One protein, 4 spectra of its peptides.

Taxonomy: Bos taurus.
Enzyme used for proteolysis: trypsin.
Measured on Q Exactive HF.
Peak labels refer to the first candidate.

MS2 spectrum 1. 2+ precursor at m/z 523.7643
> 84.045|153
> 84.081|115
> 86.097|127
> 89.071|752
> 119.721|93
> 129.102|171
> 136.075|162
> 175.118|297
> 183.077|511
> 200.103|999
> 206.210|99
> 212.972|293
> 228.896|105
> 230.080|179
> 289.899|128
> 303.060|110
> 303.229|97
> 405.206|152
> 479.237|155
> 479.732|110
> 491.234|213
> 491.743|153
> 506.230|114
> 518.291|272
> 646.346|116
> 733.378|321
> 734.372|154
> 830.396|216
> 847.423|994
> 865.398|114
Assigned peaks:
m/z 175.118: y1+
m/z 405.206: y3+
m/z 518.291: y4+
m/z 646.346: y5+
m/z 733.378: y6+
m/z 847.423: y7+
m/z 200.103: b2+
m/z 830.396: y7-NH3+
m/z 479.237: y8-H2O++
m/z 479.732: y8-NH3++
m/z 183.077: b2-NH3+
m/z 84.045: imm E-H2O
m/z 86.097: imm L/I
Rank 1: AQNSQLTER (99%)

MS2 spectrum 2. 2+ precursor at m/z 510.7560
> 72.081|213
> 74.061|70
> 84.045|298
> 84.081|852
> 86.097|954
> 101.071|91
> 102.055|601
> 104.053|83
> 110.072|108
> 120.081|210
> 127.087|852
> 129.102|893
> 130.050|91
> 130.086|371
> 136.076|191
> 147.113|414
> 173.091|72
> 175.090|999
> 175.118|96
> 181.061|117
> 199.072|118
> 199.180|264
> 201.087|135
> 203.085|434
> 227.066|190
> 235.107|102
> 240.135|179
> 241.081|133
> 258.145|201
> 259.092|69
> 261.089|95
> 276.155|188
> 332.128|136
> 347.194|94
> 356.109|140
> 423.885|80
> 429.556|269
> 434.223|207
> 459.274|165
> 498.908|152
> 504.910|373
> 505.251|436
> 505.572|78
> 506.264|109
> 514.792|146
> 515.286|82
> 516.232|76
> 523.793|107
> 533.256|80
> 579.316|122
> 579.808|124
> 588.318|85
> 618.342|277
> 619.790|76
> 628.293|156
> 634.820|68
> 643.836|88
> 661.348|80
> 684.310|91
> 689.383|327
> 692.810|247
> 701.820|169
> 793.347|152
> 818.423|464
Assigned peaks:
m/z 147.113: y1+
m/z 276.155: y2+
m/z 347.194: y3+
m/z 434.223: y4+
m/z 618.342: y6+
m/z 689.383: y7+
m/z 818.423: y8+
m/z 203.085: b2+
m/z 332.128: b3+
m/z 129.102: y1-H2O+
m/z 130.086: y1-NH3+
m/z 258.145: y2-H2O+
m/z 175.090: a2+
m/z 84.045: imm E-H2O
m/z 84.081: imm K-NH3
m/z 86.097: imm L/I
m/z 102.055: imm E
m/z 104.053: imm M
Rank 1: AMEALASAEK (99%)

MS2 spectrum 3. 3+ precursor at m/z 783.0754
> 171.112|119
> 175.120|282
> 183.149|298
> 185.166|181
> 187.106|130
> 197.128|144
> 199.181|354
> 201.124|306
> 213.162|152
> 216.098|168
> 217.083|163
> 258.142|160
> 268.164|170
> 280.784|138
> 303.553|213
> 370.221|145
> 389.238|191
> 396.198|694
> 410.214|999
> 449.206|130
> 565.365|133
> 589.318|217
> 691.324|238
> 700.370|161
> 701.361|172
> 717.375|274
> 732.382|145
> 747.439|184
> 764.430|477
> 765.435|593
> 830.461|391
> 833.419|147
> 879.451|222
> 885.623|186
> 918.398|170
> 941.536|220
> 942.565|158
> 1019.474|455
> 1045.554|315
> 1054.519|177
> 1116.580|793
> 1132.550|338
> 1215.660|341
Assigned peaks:
m/z 389.238: y3+
m/z 589.318: y5+
m/z 717.375: y6+
m/z 830.461: y7+
m/z 1045.554: y9+
m/z 1116.580: y10+
m/z 1215.660: y11+
m/z 764.430: y14++
m/z 691.324: b6+
m/z 1019.474: b9+
m/z 1132.550: b10+
m/z 258.142: y2-H2O+
m/z 197.128: b2-H2O+
m/z 268.164: b3-H2O+
Rank 1: LTAEFEEAQLVASQLQAELEK (99%)

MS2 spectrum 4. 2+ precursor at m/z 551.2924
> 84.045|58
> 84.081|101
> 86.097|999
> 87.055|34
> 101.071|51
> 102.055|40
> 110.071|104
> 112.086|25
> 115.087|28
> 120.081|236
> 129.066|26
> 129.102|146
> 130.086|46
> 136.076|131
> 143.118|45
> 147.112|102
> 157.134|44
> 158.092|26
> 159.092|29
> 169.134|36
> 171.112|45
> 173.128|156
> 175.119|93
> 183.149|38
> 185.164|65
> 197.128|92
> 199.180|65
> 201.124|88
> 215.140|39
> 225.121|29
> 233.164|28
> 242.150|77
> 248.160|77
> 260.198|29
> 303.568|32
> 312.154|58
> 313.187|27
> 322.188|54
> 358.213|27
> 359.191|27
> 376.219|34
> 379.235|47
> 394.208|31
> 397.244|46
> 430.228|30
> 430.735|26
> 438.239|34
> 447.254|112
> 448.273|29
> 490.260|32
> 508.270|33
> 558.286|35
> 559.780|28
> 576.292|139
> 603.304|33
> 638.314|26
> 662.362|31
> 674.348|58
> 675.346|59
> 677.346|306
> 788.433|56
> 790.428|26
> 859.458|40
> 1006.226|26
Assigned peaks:
m/z 147.112: y1+
m/z 248.160: y2+
m/z 376.219: y3+
m/z 447.254: y4+
m/z 576.292: y5+
m/z 677.346: y6+
m/z 790.428: y7+
m/z 225.121: b2+
m/z 312.154: b3+
m/z 129.102: y1-H2O+
m/z 130.086: y1-NH3+
m/z 359.191: y3-NH3+
m/z 430.228: y4-NH3+
m/z 558.286: y5-H2O+
m/z 508.270: b5-H2O+
m/z 84.045: a1+
m/z 197.128: a2+
m/z 173.128: LS-CO internal
m/z 201.124: LS internal
m/z 215.140: LT internal
m/z 84.081: imm K-NH3
m/z 86.097: imm L/I
m/z 101.071: imm Q
m/z 102.055: imm E
Rank 1: [Gln->pyro-Glu]-QLSLTEAQTK (99%)

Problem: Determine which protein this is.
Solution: Ribosome binding protein 1 (RRBP1, F1MDC1).